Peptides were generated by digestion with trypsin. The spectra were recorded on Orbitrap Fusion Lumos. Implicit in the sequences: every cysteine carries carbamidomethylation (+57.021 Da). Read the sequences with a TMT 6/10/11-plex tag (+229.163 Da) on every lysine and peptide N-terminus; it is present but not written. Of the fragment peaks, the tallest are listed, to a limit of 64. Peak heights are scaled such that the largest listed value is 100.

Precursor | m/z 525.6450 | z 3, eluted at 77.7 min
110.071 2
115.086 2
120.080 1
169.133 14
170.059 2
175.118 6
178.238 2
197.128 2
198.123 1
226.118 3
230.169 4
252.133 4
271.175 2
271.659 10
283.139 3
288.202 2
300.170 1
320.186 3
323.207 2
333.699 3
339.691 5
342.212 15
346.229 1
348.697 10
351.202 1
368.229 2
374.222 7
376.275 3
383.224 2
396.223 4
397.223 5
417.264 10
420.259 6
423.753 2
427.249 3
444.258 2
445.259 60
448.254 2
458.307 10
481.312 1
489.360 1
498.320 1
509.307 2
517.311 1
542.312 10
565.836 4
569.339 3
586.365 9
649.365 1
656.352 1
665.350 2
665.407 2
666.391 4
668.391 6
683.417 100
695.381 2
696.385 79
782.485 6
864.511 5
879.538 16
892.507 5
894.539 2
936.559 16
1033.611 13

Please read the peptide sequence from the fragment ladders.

The 3+ precursor ion, m/z 525.6450, has neutral mass 1573.913 Da.

y ladder as read from the C-terminus, with water plus a proton (19.018) as the base:
y1 175.118: +156.100 = R
y2 288.202: +113.084 = L/I
y4 458.307: +170.105 = possibly A + V, or G + L/I (order not shown)
y5 586.365: +128.058 = Q
y6 683.417: +97.052 = P
y7 782.485: +99.068 = V
y8 879.538: +97.053 = P
y9 936.559: +57.021 = G
y10 1033.611: +97.052 = P
Gap from the last y ion to MH+: 541.31 = unidentified residues

With a proton (1.007) as the starting point, the b ladder from the N-terminus reads:
b2 374.222: +373.215 = possibly G + S, after taking off the terminal +229.16 (order not shown)
b3 445.259: +71.037 = A
b4 542.312: +97.053 = P
b6 696.385: +154.073 = possibly G + P (order not shown)
b8 892.507: +196.122 = possibly P + V (order not shown)

So far the sequence reads [373.215]APPGPVPQ[170.105]LR, with masses in place of the unread parts. L is written for L/I.

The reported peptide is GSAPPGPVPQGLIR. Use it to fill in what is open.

Gap 373.215 -> [TMT6plex]-GS (373.216)
Gap 170.105 -> GL (170.106)
Total: 1573.914 Da calculated, 1573.913 Da from the precursor.

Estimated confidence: 99%
Ions assigned: {"175.118": "y1 +R", "288.202": "y2 +I", "458.307": "y4 +GL", "586.365": "y5 +Q", "683.417": "y6 +P", "342.212": "y6(2+)", "782.485": "y7 +V", "879.538": "y8 +P", "936.559": "y9 +G", "1033.611": "y10 +P", "517.311": "y10(2+)", "565.836": "y11(2+) +P", "374.222": "b2 +GS", "445.259": "b3 +A", "542.312": "b4 +P", "696.385": "b6 +PG", "892.507": "b8 +PV", "271.175": "y2-17", "569.339": "y5-17", "666.391": "y6-17", "333.699": "y6-17(2+)", "427.249": "b3-18", "346.229": "a2", "417.264": "a3", "668.391": "a6", "864.511": "a8", "169.133": "int(PV-28)", "197.128": "int(PV)", "198.123": "int(PQ-28)", "226.118": "int(PQ)", "252.133": "int(PPG)", "283.139": "int(PQG)", "351.202": "int(PGPV)", "396.223": "int(PQGL)", "448.254": "int(PPGPV)", "509.307": "int(PQGLI)", "230.169": "whole tag"}